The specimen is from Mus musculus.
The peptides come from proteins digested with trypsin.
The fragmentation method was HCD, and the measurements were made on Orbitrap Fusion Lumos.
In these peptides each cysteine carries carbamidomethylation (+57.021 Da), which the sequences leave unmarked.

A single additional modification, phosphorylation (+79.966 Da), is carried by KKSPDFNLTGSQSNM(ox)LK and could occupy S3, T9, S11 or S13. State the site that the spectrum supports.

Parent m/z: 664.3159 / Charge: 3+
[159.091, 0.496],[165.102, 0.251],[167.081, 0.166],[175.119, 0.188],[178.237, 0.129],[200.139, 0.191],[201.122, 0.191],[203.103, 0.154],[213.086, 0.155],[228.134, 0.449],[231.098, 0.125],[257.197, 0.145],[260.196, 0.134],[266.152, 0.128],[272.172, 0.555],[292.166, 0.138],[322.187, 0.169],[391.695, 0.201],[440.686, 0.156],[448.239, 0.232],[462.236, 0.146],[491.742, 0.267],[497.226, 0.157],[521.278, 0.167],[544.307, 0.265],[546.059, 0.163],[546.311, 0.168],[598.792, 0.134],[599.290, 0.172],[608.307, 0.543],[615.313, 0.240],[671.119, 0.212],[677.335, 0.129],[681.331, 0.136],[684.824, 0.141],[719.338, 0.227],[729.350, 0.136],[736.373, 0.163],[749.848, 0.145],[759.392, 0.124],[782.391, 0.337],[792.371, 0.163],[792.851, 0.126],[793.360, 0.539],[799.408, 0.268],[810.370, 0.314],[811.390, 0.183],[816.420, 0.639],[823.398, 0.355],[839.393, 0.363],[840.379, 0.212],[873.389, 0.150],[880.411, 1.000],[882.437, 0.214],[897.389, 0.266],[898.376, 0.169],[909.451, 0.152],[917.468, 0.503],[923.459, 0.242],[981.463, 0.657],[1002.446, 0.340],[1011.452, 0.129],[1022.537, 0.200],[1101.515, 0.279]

b7 at 897.389 and y9 at 981.463 can be explained by S3 but not by T9. When tested against y7 at 823.398, y8 at 880.411 and y9 at 981.463, the placement at S3 holds and the placement at S11 does not. On the basis of y5 at 608.307, y8 at 880.411 and y9 at 981.463, the site that fits is S3, not S13. The position is S3, as in KKS(ph)PDFNLTGSQSNM(ox)LK.

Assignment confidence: 99%
Fragment matches: b2 257.20 | y2 260.20 | b7-17^2 440.69 | b8-17^2 497.23 | y4 521.28 | y5-64 544.31 | y5 608.31 | y6-17 719.34 | y6 736.37 | b14^2 792.85 | b7-98 799.41 | y8-64 816.42 | y7 823.40 | y8 880.41 | b7 897.39 | y9-64 917.47 | y9 981.46